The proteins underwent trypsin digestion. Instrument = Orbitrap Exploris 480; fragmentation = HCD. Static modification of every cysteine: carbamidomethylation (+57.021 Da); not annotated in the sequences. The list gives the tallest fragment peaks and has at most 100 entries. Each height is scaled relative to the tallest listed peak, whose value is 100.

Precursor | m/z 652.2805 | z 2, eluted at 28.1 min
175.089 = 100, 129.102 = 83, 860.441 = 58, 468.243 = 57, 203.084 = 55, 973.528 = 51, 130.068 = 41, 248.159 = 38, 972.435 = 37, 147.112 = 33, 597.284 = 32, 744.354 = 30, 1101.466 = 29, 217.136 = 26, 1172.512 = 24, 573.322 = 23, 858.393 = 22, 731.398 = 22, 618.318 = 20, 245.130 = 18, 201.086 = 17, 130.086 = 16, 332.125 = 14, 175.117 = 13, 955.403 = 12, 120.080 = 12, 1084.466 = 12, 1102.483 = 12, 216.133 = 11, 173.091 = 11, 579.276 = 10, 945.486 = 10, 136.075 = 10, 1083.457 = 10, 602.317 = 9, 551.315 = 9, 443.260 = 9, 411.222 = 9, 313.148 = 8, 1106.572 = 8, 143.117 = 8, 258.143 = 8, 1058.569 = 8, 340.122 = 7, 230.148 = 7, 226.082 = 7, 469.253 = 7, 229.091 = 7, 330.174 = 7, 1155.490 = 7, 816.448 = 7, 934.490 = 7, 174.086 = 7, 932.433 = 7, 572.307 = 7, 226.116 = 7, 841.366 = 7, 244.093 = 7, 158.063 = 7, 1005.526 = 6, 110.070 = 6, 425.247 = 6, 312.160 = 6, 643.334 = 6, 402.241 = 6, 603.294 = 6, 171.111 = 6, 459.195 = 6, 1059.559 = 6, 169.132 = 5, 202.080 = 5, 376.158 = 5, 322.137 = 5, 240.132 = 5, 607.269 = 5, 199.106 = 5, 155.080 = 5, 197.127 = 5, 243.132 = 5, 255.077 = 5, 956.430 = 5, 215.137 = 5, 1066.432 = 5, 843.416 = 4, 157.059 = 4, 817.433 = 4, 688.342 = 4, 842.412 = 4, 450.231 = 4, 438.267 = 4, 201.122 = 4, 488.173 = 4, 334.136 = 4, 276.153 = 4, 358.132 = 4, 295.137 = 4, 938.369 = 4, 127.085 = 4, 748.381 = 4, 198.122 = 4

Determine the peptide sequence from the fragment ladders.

Precursor record: m/z 652.2805 | charge 2+ | neutral mass 1302.546 Da.

y series, C-terminal residue first, counted from water plus a proton (19.018):
y1 147.112: +128.094 = K
y2 248.159: +101.047 = T
y3 411.222: +163.063 = Y
y4 468.243: +57.021 = G
y5 597.284: +129.041 = E
y6 744.354: +147.070 = F
y7 858.393: +114.039 = N
y8 972.435: +114.042 = N
y10 1172.512: +200.077 = possibly A + E (order not shown)
MH+ exceeds the last y ion by 131.04, corresponding to M

b ladder, starting at 1.007 for a proton, read from the N-terminus:
b2 203.084: +202.077 = possibly A + M, or D + S, or T + T (order not shown)
b3 332.125: +129.041 = E

Between the cleavages of b 203.084 and y 1172.512, by the precursor mass: 71.04 = A

Answer: the peptide is MAENNFEGYTK, with calculated mass 1302.555 Da.

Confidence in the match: almost certain, 99%
Peak identities: F immonium (120.080) | y1-H2O+ (129.102) | y1-NH3+ (130.086) | Y immonium (136.075) | y1+ (147.112) | internal AE-CO (173.091) | a2+ (175.089) | internal AE (201.086) | b2+ (203.084) | internal EN-H2O (226.082) | internal NN (229.091) | y2-H2O+ (230.148) | internal EN (244.093) | y2+ (248.159) | internal GYT (322.137) | b3+ (332.125) | internal FEG (334.136) | internal ENN-H2O (340.122) | internal ENN (358.132) | internal NNF (376.158) | y3+ (411.222) | y4-H2O+ (450.231) | y4+ (468.243) | y5-H2O+ (579.276) | y5+ (597.284) | y6+ (744.354) | y7-NH3+ (841.366) | y7+ (858.393) | y8-NH3+ (955.403) | y8+ (972.435) | y10-NH3+ (1155.490) | y10+ (1172.512)